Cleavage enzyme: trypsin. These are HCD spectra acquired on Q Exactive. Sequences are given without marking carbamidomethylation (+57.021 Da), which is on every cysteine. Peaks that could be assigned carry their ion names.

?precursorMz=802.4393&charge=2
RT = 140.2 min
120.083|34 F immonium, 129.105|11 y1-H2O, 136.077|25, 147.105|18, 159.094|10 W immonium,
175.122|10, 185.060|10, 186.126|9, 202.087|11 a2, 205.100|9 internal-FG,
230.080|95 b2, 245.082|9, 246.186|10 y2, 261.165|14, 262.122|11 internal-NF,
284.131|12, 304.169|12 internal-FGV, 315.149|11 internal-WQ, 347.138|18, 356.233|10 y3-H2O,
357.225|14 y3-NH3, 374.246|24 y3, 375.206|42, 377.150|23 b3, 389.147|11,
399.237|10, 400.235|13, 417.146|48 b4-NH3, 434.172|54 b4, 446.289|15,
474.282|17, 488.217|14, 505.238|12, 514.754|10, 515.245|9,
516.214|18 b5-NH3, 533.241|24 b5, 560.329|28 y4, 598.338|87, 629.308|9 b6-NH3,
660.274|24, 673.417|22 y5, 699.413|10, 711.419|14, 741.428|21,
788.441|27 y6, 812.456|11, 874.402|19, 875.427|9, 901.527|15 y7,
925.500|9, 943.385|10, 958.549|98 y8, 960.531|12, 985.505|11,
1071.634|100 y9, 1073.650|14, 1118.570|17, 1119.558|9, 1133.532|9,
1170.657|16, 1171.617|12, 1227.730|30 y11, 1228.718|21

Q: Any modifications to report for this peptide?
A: Nope.

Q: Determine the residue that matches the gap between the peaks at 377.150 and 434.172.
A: With a residue mass of 57.021, glycine (G) matches the gap of 57.022.

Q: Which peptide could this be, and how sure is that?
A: DNFGVLGLDLWQVK - very high

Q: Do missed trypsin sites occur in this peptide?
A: Zero.

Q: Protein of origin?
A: Calreticulin (CALR, P27797), residues 309 to 322.